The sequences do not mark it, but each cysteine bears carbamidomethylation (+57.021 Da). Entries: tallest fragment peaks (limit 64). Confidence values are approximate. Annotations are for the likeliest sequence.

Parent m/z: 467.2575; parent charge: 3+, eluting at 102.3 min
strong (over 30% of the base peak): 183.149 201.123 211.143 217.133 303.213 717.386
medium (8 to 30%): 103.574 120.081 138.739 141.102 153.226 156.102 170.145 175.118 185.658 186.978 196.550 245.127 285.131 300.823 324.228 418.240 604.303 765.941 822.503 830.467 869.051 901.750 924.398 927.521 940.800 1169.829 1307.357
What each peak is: y1 175.12, y2 303.21, y3 418.24, y5 604.30, y6 717.39, y7 830.47, y8 927.52, a2 201.12, int(LP-CO) 183.15, int(LP) 211.14, int(PF-CO) 217.13, int(PF) 245.13, int(PII) 324.23, immonium F 120.08
Sequence: DLPFPIIADDKR, probability 99%
Modifications: none; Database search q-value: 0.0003; Taxon: Sparus aurata; Stretches of unproven order: D1-F4, A8-D9

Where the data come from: The sample was sourced from Sparus aurata. enzyme=trypsin. For these measurements the instrument was Q Exactive.